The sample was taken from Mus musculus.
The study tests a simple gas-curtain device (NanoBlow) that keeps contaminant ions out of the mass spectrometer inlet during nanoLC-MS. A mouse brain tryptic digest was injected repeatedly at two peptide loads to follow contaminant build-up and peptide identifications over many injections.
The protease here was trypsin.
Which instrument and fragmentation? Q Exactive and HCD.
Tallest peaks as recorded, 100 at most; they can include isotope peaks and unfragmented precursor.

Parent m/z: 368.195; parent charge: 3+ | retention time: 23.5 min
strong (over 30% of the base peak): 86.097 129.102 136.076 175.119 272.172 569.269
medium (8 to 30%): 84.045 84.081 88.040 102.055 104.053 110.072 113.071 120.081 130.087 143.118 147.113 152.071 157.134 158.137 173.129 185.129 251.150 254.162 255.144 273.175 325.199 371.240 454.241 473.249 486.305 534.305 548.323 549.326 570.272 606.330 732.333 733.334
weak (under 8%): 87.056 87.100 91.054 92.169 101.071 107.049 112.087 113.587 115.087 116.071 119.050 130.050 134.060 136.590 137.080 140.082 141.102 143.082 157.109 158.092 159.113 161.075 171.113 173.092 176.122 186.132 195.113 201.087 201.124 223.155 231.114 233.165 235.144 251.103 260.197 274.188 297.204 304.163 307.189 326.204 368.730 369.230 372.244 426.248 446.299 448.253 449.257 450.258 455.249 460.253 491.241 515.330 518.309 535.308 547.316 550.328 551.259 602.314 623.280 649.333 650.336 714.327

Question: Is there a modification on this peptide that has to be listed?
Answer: No, none.

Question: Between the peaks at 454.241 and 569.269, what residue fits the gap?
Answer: Difference 115.028, in line with aspartate (D) (residue mass 115.027).

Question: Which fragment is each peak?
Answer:
| m/z | ion |
|---|---|
| 84.045 | imm(E-H2O) |
| 88.040 | imm(D) |
| 102.055 | imm(E) |
| 112.087 | imm(R-NH3) |
| 136.076 | imm(Y) |
| 136.590 | y2²⁺ |
| 137.080 | imm(Y) iso1 |
| 157.109 | y1-H2O |
| 158.092 | y1-NH3 |
| 173.092 | internal AE-CO |
| 175.119 | y1 |
| 176.122 | y1 iso1 |
| 201.087 | internal AE |
| 254.162 | b2 |
| 255.144 | y2-NH3 |
| 272.172 | y2 |
| 273.175 | y2 iso1 |
| 297.204 | a3 |
| 307.189 | b3-H2O |
| 325.199 | b3 |
| 326.204 | b3 iso1 |
| 371.240 | y3 |
| 372.244 | y3 iso1 |
| 426.248 | a4 |
| 454.241 | b4 |
| 455.249 | b4 iso1 |
| 534.305 | y4 |
| 535.308 | y4 iso1 |
| 551.259 | b5-H2O |
| 569.269 | b5 |
| 570.272 | b5 iso1 |
| 649.333 | y5 |
| 650.336 | y5 iso1 |
| 714.327 | b6-H2O |
| 732.333 | b6 |
| 733.334 | b6 iso1 |

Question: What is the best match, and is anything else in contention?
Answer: RPAEDYVPR
Probability: 99%

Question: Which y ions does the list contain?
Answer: y1, y2, y3, y4 and y5.

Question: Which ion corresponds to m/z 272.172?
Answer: That peak, m/z 272.172, is y2: the last 2 residues (PR), charge 1+.